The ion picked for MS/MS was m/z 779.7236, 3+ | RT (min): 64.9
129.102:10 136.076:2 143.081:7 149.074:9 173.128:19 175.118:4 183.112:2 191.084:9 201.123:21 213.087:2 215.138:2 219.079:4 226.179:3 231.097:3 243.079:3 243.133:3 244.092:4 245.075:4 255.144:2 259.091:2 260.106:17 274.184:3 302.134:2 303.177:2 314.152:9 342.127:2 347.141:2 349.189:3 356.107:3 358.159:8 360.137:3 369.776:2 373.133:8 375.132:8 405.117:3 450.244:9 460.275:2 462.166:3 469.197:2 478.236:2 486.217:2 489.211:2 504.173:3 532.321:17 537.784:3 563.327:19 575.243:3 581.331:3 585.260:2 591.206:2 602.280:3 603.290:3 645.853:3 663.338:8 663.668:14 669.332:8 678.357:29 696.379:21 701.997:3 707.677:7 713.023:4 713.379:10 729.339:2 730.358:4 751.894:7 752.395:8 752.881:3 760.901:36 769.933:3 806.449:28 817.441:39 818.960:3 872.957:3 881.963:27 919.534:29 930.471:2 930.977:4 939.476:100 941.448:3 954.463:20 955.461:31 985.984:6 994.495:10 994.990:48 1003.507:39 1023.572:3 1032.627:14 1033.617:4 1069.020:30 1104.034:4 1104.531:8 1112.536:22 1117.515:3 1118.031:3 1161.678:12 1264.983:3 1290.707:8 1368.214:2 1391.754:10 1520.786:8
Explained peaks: 175.118 y1 +R, 303.177 y2 +Q, 450.244 y3 +F, 563.327 y4 +I, 678.357 y5 +D, 806.449 y6 +K, 919.534 y7 +I, 460.275 y7++, 1032.627 y8 +I, 1161.678 y9 +E, 581.331 y9++, 1290.707 y10 +E, 645.853 y10++, 1391.754 y11 +T, 696.379 y11++, 1520.786 y12 +E, 760.901 y12++, 817.441 y13++ +I, 881.963 y14++ +E, 939.476 y15++ +D, 1003.507 y16++ +Q, 1069.020 y17++ +M, 713.023 y17+++, 1112.536 y18++ +S, 201.123 b2 +LS, 575.243 b5 +MQD, 751.894 y12-H2O++, 752.395 y12-NH3++, 872.957 y14-H2O++, 930.471 y15-H2O++, 930.977 y15-NH3++, 994.495 y16-H2O++, 994.990 y16-NH3++, 1104.034 y18-NH3++, 183.112 b2-H2O, 314.152 b3-H2O, 173.128 a2, 191.084 int SM-CO, 213.087 int ET-H2O, 215.138 int EI-CO, 219.079 int SM, 231.097 int ET, 243.133 int EI, 244.092 int QD, 245.075 int DE, 259.091 int EE, 260.106 int MQ, 342.127 int ETE-H2O, 358.159 int DEI, 360.137 int ETE, 373.133 int QDE, 375.132 int MQD, 462.166 int SMQD, 486.217 int QDEI, 504.173 int MQDE, 1104.531 y18-NH3++ 13C
Possible sequences:
- LSMQDEIETEEIIKDIFQR (99%)
Molecular formula: C101H165N25O36S | Theoretical neutral mass: 2336.1570 Da | Precursor mass error: -3.4 ppm | Bond coverage: 18 of 18 | Precursor neutral mass: 2336.149 Da | Order taken from the database: none

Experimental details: This sample is of Homo sapiens origin. Peptides were fragmented with HCD.